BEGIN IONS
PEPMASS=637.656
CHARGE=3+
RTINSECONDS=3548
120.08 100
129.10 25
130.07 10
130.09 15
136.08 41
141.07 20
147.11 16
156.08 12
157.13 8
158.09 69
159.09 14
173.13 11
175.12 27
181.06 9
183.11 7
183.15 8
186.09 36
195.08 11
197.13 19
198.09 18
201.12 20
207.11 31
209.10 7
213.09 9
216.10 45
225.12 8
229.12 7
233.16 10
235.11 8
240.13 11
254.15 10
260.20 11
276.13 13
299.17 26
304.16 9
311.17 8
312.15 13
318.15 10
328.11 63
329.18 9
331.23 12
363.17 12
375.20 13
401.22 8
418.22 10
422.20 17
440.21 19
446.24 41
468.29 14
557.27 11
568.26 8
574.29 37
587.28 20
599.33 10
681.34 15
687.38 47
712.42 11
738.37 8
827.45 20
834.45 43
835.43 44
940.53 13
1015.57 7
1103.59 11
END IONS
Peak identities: 120.08 = immonium F; 129.10 = y1-H2O; 130.09 = y1-NH3; 136.08 = immonium Y; 147.11 = y1; 158.09 = a2; 186.09 = b2; 260.20 = y2; 299.17 = b3; 331.23 = y3; 363.17 = int SFQ; 468.29 = y4; 599.33 = y5; 681.34 = y11-NH3²⁺; 712.42 = y6; 827.45 = y7; 940.53 = y8; 1103.59 = y9
Putative IDs:
#1 NAISFQM(ox)YLDIMHALK: very strong
Mods: oxidation on M7; Theoretical neutral mass: 1909.9430 Da; Intensity explained: 36%; Backbone bonds with an ion: 11 of 15

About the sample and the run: The material is from Mus musculus. Cleaved with trypsin. Spectra were acquired by HCD fragmentation; the instrument was Q Exactive HF.